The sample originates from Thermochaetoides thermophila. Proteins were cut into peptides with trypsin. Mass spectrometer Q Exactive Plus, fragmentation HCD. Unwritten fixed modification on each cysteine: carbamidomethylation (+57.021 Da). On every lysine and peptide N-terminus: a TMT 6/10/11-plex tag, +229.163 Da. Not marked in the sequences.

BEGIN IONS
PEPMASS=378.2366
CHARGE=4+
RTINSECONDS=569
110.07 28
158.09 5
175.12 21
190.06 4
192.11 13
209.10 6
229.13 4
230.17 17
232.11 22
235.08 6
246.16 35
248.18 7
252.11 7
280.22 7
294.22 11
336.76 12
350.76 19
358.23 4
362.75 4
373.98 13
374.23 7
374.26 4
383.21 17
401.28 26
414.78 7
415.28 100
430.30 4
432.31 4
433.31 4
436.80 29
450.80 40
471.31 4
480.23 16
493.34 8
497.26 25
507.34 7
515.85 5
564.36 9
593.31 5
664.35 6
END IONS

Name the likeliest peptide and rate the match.
KIEAINHAR
Confidence: firm

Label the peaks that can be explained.
Imm-H at 110.07, y1-NH3 at 158.09, y1 at 175.12, y3++ at 192.11, int HA at 209.10, y2-NH3 at 229.13, whole tag at 230.17, y2 at 246.16, int NH at 252.11, b1++ at 294.22, b2++ at 350.76, prec-NH3++++ at 373.98, prec-NH3++++ isotope at 374.23, y3 at 383.21, b3++ at 415.28, b4++ at 450.80, y4-NH3 at 480.23, y4 at 497.26, b5++ at 507.34, b6++ at 564.36, y5-NH3 at 593.31, y6-NH3 at 664.35

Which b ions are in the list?
b1, b2, b3, b4, b5 and b6.

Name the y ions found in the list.
y1, y2, y3 and y4.

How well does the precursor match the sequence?
Referenced to the computed m/z of 378.2371, the error is -1.3 ppm.

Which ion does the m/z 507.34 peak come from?
m/z 507.34 = b5++; the first 5 residues (KIEAI), charge 2+.